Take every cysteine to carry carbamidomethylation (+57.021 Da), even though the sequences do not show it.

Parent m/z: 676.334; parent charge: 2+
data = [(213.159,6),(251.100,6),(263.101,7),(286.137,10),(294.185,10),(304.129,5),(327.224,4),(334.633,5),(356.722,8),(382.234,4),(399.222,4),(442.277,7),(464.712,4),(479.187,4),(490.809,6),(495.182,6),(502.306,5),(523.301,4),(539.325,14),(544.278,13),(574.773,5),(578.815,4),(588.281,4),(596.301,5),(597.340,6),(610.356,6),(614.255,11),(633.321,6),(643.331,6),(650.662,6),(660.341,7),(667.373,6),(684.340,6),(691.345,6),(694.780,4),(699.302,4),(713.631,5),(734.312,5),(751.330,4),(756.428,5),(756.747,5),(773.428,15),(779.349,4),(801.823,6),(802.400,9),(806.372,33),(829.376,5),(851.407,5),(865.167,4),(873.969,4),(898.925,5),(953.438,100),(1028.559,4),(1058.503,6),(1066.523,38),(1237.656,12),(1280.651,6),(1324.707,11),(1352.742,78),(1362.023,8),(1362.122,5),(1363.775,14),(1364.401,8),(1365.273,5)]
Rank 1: GDIIFDFSYFK
Probability: 99%
PTMs: none; Calculated monoisotopic mass: 1350.6496 Da; Bonds covered: 6 of 10; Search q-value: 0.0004; Measured neutral mass: 1350.653 Da
Fragment matches: 286.14 b3, 294.19 y2, 399.22 b4, 544.28 y4, 691.35 y5, 806.37 y6, 953.44 y7, 1066.52 y8

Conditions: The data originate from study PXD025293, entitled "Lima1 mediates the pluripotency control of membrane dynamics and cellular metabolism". Source species: Mus musculus. The study examines the role of Lima1 in mouse embryos and pluripotent stem cells, including its control by the naive pluripotency circuit and its function in membrane blebbing and mitochondrial energetics. This proteomics dataset identifies potential Lima1 interactors by proximity-dependent biotinylation followed by enrichment of biotinylated peptides. Sample details: treatment: proximity-dependent biotinylation of Lima1 interactors; extract: anti-biotin antibody enrichment of biotinylated peptides. Enzyme: trypsin. Tandem mass spectra were obtained on timsTOF Pro. Where isotope peaks gave a fragment's charge, it was converted to its singly charged m/z.